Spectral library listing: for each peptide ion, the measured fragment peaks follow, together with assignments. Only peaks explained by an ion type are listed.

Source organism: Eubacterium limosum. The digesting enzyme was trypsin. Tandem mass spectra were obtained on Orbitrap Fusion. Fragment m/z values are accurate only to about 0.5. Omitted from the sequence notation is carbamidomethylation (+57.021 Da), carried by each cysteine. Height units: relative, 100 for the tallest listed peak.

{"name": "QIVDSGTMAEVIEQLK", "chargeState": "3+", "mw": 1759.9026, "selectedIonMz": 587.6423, "mz": [388.22, 452.18, 465.35, 516.63, 517.26, 518.22, 566.50, 622.92, 630.33, 631.38, 687.34, 710.91, 729.44, 730.52, 751.58, 760.37, 807.77, 858.33, 903.46, 1032.43, 1033.60], "intensity": [14, 25, 11, 22, 56, 9, 100, 51, 52, 23, 36, 30, 29, 14, 17, 7, 58, 18, 8, 17, 10], "ann": ["y(3)", "b(9)^2", "y(8)^2", "b(10)^2", "y(4)", "y(4) M+1", "b(11)^2", "b(12)^2", "y(5)", "y(5) M+1", "b(13)^2", "y(13)^2", "y(6)", "y(6) M+1", "b(14)^2 or y(14)-18^2", "y(14)^2", "b(15)^2", "y(7)", "b(9)", "b(10)", "b(10) M+1"]}
Estimated probability: 0.99